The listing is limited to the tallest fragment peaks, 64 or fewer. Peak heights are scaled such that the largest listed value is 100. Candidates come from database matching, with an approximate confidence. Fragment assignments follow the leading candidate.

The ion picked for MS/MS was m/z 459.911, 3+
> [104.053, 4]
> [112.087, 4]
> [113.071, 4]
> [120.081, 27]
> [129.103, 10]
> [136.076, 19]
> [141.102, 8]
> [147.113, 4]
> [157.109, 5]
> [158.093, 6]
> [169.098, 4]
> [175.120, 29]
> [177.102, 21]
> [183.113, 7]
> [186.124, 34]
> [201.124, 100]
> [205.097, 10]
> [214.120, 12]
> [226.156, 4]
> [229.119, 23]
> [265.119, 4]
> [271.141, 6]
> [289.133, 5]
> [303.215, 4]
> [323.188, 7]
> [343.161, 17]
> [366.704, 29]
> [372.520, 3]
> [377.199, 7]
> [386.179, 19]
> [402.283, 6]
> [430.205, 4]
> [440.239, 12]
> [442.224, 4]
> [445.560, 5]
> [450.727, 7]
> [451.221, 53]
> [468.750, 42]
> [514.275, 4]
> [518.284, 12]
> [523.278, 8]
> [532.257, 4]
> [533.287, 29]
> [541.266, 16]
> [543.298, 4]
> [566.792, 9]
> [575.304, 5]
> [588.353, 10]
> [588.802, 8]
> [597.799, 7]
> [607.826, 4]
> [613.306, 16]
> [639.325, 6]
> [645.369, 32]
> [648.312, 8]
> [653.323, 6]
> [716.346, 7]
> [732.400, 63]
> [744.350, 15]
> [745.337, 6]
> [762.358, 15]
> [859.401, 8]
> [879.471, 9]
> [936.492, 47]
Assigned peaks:
- y1, 175.120
- y2, 303.215
- y3, 402.283
- y5, 588.353
- y6, 645.369
- y6++, 323.188
- y7, 732.400
- y7++, 366.704
- y8, 879.471
- y8++, 440.239
- y9, 936.492
- y9++, 468.750
- y10++, 518.284
- y11++, 575.304
- b2, 229.119
- b3, 343.161
- y1-H2O, 157.109
- y1-NH3, 158.093
- y11-NH3++, 566.792
- a2, 201.124
- int GF-CO, 177.102
- int NV-CO, 186.124
- int GF, 205.097
- int NV, 214.120
- int NVG, 271.141
- R-NH3 immonium, 112.087
- F immonium, 120.081
Candidate: DLNVGFSGGEVKR [confident]
Mods: none | Formula: C59H96N18O20 | Calculated monoisotopic mass: 1376.7048 Da | Share of listed intensity explained: 63% | Bonds covered: 10 of 12 | Protein: ABC transporter ATP-binding protein (MMP1168, Q6LY25) | Location: 126-138 | Observed mass: 1376.711 Da | Order taken from the database: D1-L2, G9-E10

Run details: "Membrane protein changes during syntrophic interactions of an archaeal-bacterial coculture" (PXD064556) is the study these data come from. Species in the dataset: Nitratidesulfovibrio vulgaris str. Hildenborough and Methanococcus maripaludis S2. Sample details: treatment: monoculture; material: whole cells; medium: CCMA medium, anaerobic, 37 °C; time: stationary phase. The proteins were cleaved with trypsin. The measurements used Orbitrap Exploris 480 as the mass spectrometer and HCD for fragmentation.